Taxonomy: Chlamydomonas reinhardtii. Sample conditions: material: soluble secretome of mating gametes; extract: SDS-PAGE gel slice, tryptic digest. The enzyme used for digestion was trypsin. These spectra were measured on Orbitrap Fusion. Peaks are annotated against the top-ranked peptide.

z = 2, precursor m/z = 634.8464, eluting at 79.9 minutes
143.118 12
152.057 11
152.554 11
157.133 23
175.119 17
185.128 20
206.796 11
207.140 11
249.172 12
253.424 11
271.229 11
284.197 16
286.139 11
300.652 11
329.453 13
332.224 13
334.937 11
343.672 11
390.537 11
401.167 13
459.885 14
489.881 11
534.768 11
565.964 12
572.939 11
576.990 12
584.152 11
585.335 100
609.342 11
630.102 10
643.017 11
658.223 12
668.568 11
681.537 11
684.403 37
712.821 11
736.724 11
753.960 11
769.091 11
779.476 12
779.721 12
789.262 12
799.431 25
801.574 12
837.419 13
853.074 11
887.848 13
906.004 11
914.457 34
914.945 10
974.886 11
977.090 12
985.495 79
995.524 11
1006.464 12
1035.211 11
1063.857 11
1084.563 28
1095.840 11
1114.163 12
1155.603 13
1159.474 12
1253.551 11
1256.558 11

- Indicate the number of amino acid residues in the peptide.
  Residue count: 12.

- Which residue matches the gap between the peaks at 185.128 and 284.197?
  The match is valine (V): gap 99.069, residue mass 99.068.

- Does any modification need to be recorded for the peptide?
  No, none to report.

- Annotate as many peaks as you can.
  175.119 y1 +R | 585.335 y5 | 684.403 y6 +V | 799.431 y7 +D | 914.457 y8 +D | 985.495 y9 +A | 1084.563 y10 +V | 1155.603 y11 +A | 185.128 b2 +LA | 284.197 b3 +V | 157.133 a2 | 286.139 internal VAD | 401.167 internal VADD

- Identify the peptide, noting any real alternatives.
  LAVADDVPEALR (prob. 99%)